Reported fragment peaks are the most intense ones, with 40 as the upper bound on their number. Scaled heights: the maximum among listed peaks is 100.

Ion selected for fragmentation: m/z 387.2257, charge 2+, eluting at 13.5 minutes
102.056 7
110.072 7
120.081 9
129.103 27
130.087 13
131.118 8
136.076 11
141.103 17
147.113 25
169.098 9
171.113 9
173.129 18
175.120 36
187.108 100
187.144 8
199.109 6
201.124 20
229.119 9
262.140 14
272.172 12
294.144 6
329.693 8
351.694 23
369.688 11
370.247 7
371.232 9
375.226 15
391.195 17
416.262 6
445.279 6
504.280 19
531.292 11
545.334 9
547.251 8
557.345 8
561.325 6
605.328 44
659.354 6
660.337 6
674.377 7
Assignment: VEAVVEK
How sure: 45%
Other candidates: IDGIIDK (45%)
Peak annotations (first sequence):
147.113: y1
375.226: y3
545.334: y5
674.377: y6
229.119: b2
129.103: y1-18
130.087: y1-17
201.124: a2
102.056: imm E

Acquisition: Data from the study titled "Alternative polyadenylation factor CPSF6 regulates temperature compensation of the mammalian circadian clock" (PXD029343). Organism: Homo sapiens. The sample: strain: U-2 OS; material: cells. For digestion, trypsin was used. MS/MS on Q Exactive HF, fragmentation by HCD.